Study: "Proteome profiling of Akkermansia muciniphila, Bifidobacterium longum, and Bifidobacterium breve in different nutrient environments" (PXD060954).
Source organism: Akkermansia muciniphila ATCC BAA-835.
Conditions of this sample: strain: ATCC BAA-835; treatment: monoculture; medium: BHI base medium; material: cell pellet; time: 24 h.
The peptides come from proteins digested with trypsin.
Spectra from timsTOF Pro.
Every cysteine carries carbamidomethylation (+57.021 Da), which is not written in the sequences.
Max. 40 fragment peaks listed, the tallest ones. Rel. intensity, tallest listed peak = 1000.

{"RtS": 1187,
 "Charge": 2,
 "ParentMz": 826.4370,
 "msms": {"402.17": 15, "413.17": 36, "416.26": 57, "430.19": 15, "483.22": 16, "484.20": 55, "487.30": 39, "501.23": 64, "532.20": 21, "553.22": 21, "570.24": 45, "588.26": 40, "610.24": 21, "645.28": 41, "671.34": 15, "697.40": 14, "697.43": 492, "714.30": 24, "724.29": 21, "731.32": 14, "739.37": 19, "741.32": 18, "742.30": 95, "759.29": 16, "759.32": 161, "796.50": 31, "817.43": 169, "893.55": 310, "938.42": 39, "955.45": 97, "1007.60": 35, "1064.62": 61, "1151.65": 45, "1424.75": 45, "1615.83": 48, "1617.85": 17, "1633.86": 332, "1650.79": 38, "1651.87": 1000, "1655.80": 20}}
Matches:
1. QVSDASGNPVPLAQLR, 99%
Modifications: none | Formula: C70H118N22O24 | Monoisotopic mass: 1650.8689 Da | Precursor error: -5.7 ppm | Intensity explained: 81% | Backbone bonds with an ion: 10 of 15 | Organism: Akkermansia muciniphila | Measured neutral mass: 1650.859 Da | Residues the ladder does not order: Q1-V2, S3-D4, P11-L12, Q14-R16
Peak labels:
mz,ion
413.17,b4-NH3+
416.26,y3+
430.19,b4+
483.22,b5-H2O+
484.20,b5-NH3+
487.30,y4+
501.23,b5+
588.26,b6+
645.28,b7+
697.43,y6+
741.32,b8-H2O+
742.30,b8-NH3+
759.32,b8+
796.50,y7+
817.43,p-H2O++
893.55,y8+
938.42,b10-NH3+
955.45,b10+
1007.60,y9+
1064.62,y10+
1151.65,y11+
1424.75,y14+
1651.87,p+